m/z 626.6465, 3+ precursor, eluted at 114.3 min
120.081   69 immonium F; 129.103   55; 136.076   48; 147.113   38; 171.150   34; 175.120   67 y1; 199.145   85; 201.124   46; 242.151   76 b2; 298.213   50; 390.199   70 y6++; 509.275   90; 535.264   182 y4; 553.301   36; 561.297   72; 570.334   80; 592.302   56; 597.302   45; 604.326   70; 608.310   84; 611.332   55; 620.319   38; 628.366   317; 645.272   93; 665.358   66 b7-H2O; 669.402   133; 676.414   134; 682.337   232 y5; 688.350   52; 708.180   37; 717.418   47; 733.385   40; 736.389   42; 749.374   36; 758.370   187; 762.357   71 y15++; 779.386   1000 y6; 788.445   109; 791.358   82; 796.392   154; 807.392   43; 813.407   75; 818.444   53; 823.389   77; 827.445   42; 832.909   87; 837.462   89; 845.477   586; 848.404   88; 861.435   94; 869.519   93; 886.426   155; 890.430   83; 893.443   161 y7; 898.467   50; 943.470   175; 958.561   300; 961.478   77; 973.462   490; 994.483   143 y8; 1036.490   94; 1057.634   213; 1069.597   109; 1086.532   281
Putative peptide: IQLAGEAGGSTNPFTVC(cam)R
Confidence: 90%
Close rivals: none
Modifications: carbamidomethylation on C17
Matched intensity: 27%
Bond coverage: 8 of 17
Protein match: 2-oxoglutarate/malate translocase OMT (BN1205_021420, B6KDT4)
Protein's organism: Toxoplasma gondii

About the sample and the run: Species listed for the study: Homo sapiens and Toxoplasma gondii RH. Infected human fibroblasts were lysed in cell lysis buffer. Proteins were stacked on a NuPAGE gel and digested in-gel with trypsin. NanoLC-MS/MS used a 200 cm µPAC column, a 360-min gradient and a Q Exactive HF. Sample conditions: strain: RH AP2XII-1 mAID / AP2XI-2 mAID; material: infected human foreskin fibroblast cells; genotype: AP2XII-1 and AP2XI-2 conditional double knockdown (auxin-inducible degron); treatment: indole-3-acetic acid (AP2 depletion); time: 48 h; medium: DMEM with 10% fetal bovine serum. The protein sample was treated with trypsin for digestion. Acquisition instrument: Q Exactive HF.